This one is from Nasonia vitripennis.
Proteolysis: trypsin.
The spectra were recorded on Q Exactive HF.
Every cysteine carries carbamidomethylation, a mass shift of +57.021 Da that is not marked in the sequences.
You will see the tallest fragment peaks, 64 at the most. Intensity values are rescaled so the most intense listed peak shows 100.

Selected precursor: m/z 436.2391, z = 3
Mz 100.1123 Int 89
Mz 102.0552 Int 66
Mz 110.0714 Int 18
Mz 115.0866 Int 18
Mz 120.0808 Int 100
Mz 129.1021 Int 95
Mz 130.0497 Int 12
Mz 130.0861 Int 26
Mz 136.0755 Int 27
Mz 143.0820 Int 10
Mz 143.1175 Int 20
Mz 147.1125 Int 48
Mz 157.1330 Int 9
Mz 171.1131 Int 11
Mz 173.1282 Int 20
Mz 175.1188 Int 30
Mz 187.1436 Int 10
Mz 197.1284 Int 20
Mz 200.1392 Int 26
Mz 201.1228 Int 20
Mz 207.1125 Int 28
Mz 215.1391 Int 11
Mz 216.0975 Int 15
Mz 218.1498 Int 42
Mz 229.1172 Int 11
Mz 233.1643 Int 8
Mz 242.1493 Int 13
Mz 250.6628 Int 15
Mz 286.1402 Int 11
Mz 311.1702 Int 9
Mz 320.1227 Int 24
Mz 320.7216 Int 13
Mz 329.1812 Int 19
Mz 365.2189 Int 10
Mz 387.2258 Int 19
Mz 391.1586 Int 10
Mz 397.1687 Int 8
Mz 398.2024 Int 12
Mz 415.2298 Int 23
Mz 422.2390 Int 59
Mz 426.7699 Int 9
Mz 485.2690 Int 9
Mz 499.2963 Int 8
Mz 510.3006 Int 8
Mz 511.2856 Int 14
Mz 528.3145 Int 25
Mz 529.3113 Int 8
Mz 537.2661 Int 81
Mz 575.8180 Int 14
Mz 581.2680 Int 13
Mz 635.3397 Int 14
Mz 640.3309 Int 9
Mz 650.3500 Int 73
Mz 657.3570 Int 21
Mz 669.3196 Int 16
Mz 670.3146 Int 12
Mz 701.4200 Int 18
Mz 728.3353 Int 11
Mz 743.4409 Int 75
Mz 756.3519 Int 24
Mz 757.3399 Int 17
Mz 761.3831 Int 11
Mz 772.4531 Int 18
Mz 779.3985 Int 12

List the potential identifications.
AKTNLEIDGFAK
Assignment confidence: 99%

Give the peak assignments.
102.0552 → E immonium
120.0808 → F immonium
129.1021 → y1-H2O
130.0861 → y1-NH3
147.1125 → y1
200.1392 → b2
201.1228 → y2-NH3
216.0975 → int(TN)
218.1498 → y2
229.1172 → int(ID)
286.1402 → int(IDG)
320.1227 → int(DGF)
329.1812 → b6++
365.2189 → y3
391.1586 → int(DGFA)
398.2024 → b4-NH3
415.2298 → b4
422.2390 → y4
510.3006 → b5-H2O
511.2856 → b5-NH3
528.3145 → b5
537.2661 → y5
640.3309 → b6-NH3
650.3500 → y6
657.3570 → b6
761.3831 → y7-H2O
779.3985 → y7

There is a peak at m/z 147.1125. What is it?
m/z 147.1125 = y1; the last residue (K), charge 1+.

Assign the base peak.
The signal at m/z 120.0808 corresponds to F immonium, namely the immonium ion of phenylalanine.

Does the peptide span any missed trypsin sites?
Missed sites: 1, after K2.

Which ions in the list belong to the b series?
b2, b4, b5 and b6.